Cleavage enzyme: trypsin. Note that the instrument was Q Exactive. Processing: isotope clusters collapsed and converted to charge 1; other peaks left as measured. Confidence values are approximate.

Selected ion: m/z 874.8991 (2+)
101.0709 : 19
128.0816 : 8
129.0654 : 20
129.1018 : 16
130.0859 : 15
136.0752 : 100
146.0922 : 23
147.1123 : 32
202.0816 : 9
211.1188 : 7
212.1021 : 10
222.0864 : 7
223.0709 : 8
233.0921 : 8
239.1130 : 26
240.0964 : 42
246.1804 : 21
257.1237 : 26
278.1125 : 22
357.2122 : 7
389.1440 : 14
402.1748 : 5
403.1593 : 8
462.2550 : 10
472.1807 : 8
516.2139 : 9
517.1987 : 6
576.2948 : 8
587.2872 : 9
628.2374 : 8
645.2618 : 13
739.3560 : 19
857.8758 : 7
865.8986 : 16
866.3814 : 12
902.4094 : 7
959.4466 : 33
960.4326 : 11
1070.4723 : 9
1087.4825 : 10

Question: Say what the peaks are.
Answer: 147.1123 y1 +K, 246.1804 y2 +V, 462.2550 y4 +SE, 576.2948 y5 +N, 739.3560 y6 +Y, 902.4094 y7 +Y, 959.4466 y8 +G, 257.1237 b2 +QQ, 129.1018 y1-H2O, 130.0859 y1-NH3, 357.2122 y3-H2O, 1070.4723 y9-NH3, 239.1130 b2-H2O, 240.0964 b2-NH3, 402.1748 b3-H2O, 403.1593 b3-NH3, 516.2139 b4-H2O, 517.1987 b4-NH3, 645.2618 b5-NH3, 101.0709 a1, 865.8986 prec-H2O²⁺, 866.3814 prec-NH3²⁺, 202.0816 internal NS, 278.1125 internal YN, 136.0752 immonium Y

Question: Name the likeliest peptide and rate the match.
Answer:
- QQYNQQGYYNSEVK - high